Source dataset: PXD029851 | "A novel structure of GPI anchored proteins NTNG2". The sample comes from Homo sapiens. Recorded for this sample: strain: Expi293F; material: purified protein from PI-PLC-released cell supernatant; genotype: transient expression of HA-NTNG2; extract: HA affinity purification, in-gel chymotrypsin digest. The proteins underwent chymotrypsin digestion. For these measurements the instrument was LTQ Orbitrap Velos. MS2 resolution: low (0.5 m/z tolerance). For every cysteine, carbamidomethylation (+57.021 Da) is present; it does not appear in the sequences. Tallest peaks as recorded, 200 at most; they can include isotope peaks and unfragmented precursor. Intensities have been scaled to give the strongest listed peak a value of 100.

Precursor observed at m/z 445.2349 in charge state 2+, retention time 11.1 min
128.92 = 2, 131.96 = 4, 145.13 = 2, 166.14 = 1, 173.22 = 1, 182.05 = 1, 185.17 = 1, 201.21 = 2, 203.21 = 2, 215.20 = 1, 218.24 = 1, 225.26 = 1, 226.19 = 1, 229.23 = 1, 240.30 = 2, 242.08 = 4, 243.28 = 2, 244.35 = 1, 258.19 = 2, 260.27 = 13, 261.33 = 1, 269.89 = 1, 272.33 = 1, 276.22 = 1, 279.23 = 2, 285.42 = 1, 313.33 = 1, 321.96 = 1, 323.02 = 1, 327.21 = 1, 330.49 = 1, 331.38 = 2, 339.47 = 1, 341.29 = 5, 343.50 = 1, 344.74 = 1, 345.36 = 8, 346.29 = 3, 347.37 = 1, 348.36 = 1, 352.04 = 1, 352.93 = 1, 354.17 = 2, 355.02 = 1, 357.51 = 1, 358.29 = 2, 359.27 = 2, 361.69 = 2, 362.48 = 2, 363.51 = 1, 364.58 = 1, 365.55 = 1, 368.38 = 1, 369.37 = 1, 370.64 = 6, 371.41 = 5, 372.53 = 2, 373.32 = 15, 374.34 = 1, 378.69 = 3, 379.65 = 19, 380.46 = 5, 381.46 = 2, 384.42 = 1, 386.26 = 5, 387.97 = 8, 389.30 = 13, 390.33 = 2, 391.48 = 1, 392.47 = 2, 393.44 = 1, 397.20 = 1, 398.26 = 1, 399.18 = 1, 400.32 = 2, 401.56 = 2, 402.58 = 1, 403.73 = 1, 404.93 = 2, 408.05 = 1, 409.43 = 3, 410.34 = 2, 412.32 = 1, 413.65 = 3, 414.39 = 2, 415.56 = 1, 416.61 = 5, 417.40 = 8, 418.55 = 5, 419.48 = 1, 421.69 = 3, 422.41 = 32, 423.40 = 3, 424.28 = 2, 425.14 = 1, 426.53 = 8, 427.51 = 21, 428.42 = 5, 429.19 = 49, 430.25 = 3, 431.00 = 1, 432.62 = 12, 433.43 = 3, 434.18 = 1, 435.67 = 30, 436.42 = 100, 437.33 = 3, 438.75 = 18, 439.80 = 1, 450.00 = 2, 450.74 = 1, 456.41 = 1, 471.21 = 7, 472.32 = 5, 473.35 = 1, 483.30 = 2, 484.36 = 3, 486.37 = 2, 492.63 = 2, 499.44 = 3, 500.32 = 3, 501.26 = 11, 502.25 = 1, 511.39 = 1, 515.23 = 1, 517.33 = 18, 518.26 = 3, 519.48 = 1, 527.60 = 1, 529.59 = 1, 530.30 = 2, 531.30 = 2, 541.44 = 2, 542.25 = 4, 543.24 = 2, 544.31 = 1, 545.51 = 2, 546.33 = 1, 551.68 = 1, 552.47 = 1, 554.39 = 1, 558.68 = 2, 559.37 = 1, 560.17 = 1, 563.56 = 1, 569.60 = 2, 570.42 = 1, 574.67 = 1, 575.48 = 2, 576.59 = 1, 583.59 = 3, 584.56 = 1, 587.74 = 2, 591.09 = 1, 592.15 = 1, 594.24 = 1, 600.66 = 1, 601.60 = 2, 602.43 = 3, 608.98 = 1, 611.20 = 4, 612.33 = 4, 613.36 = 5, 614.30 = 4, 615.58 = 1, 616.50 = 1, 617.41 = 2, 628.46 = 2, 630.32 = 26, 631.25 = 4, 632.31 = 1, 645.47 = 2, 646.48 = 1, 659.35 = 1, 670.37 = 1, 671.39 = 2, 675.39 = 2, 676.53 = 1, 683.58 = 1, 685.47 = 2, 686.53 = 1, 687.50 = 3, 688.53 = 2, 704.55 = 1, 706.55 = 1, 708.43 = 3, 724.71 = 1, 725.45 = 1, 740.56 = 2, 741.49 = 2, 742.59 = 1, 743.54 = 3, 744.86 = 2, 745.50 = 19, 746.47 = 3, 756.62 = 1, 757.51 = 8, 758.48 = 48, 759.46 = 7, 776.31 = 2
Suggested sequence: GSDLQEKL
Match confidence: almost certain
Formula: C37H64N10O15
Bonds covered: 5 of 7
From protein: Ubiquitin-like modifier-activating enzyme 1 (UBA1, P22314)
Location: 459-466
Taxon: Homo sapiens
Order taken from the database: G1-S2, D3-L4
Ions assigned:
260.27	y2
373.32	b4 or y6^2
379.65	b7^2
389.30	y3
390.33	y3 13C
436.42	prec-18^2
484.36	b5-17
499.44	y4-18
500.32	y4-17
501.26	b5
502.25	b5 13C
517.33	y4
518.26	y4 13C
612.33	b6-18
630.32	b6
631.25	b6 13C
741.49	b7-17
742.59	b7-17 13C
745.50	y6
746.47	y6 13C
758.48	b7
759.46	b7 13C